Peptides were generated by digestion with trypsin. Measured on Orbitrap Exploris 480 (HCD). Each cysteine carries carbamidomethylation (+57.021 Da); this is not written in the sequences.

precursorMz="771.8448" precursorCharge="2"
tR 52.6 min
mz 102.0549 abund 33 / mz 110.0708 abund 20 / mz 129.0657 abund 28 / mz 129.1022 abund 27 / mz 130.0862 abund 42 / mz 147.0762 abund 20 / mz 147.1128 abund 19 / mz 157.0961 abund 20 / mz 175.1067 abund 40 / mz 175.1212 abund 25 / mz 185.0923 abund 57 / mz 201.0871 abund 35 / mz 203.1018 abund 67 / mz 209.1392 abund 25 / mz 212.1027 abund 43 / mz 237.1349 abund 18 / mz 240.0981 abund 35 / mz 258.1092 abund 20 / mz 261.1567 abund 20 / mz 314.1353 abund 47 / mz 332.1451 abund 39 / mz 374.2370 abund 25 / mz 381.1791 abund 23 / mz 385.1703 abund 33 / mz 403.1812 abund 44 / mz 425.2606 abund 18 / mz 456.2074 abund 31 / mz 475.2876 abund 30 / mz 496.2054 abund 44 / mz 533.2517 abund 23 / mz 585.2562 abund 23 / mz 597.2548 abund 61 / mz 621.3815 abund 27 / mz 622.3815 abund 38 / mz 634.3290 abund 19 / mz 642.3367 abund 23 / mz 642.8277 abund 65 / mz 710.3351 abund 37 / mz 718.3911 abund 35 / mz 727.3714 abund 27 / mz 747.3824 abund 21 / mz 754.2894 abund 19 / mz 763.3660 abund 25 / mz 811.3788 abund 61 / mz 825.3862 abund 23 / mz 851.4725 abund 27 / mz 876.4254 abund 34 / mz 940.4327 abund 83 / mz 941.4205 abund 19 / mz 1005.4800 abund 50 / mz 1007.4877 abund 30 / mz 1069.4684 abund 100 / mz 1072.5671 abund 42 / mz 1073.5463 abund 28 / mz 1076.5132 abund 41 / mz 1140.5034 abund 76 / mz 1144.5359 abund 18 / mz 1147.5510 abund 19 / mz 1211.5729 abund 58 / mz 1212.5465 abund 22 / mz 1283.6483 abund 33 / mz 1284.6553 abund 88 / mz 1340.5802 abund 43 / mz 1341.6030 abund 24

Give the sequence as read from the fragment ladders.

In neutral form, the 2+ precursor at m/z 771.8448 has a mass of 1541.675 Da.

y series, C-terminal residue first, counted from water plus a proton (19.018):
y1 147.1128: +128.0950 = K
y3 381.1791: +234.0663 = maybe M(+15.99) + S; order not shown
y4 496.2054: +115.0263 = D
y5 597.2548: +101.0494 = T
y6 710.3351: +113.0803 = L/I
y7 811.3788: +101.0437 = T
y8 940.4327: +129.0539 = E
y9 1069.4684: +129.0357 = E
y10 1140.5034: +71.0350 = A
y12 1340.5802: +200.0768 = maybe A + E; order not shown
Final y -> MH+: 202.10 = possibly T + T

The b ladder begins at 1.007 (a proton) and is read from the N-terminus:
b2 203.1018: +202.0945 = maybe A + M, or T + T; order not shown
b3 332.1451: +129.0433 = E
b4 403.1812: +71.0361 = A

Together the steps give {202.0945}EAAEETLTD{234.0663}K, with each open stretch written as its mass. L stands for leucine or isoleucine, which have the same mass.

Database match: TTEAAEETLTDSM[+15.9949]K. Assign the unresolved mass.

202.0945 = TT (calculated 202.095)
234.0663 = SM[+15.9949] (calculated 234.067)
Its calculated mass is 1541.677 Da, and the precursor gives 1541.675.

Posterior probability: 99%
Ions assigned: y9 1069.47; y8 940.43; y10 1140.50; b2 203.10; y5 597.25; y7 811.38; b2-H2O 185.09; b3-H2O 314.14; b4 403.18; y4 496.21; y12 1340.58; y1-NH3 130.09; y10-CH4SO 1076.51; a2 175.11; b3 332.15; y6 710.34; EA internal 201.09; y8-CH4SO 876.43; immonium E 102.05; b4-H2O 385.17; b5-H2O 456.21; y1-H2O 129.10; y3 381.18; b6-H2O 585.26; y5-CH4SO 533.25; y7-CH4SO 747.38; y11-CH4SO 1147.55; y1 147.11